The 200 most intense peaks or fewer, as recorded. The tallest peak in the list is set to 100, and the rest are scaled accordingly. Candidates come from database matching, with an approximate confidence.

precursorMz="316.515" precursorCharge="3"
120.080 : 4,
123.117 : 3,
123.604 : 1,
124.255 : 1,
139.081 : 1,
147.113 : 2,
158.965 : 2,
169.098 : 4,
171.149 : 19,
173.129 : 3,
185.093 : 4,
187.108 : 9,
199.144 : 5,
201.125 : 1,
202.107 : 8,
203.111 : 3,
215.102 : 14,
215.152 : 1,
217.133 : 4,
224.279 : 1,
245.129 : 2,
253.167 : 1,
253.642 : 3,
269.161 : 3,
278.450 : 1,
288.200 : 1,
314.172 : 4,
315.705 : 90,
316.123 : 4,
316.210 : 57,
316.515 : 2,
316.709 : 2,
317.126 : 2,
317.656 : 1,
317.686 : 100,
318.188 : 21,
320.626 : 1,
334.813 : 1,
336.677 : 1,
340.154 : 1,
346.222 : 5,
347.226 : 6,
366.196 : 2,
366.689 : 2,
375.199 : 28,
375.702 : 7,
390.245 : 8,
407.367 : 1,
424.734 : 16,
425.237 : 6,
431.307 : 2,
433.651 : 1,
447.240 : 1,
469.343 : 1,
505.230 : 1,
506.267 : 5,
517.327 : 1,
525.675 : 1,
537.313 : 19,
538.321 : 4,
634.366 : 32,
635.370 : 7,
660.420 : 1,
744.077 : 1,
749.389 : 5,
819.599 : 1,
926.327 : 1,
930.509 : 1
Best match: VVDPFSRK
How sure: near certain
Runners-up: none
Elemental formula: C43H70N12O12
Calculated monoisotopic mass: 946.5236 Da
Matched intensity: 36%
Order taken from the database: S6-R7
Assigned peaks:
| m/z | ion |
|---|---|
| 120.080 | imm. F |
| 147.113 | y1 |
| 171.149 | a2 |
| 187.108 | internal VD-CO |
| 199.144 | b2 |
| 215.102 | internal VD |
| 217.133 | internal PF-CO |
| 245.129 | internal PF |
| 269.161 | y4++ |
| 314.172 | b3 |
| 316.515 | precursor+++ |
| 366.196 | y6-H2O++ |
| 366.689 | y6-NH3++ |
| 375.199 | y6++ |
| 375.702 | y6++ 13C |
| 390.245 | y3 |
| 424.734 | y7++ |
| 425.237 | y7++ 13C |
| 537.313 | y4 |
| 538.321 | y4 13C |
| 634.366 | y5 |
| 635.370 | y5 13C |
| 749.389 | y6 |

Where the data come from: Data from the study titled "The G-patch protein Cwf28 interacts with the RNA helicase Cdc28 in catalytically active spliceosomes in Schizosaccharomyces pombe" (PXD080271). In terms of species, the sample is from Schizosaccharomyces pombe. Digestion was done with trypsin. Peptides were fragmented with HCD and the spectra were recorded on LTQ Orbitrap Elite.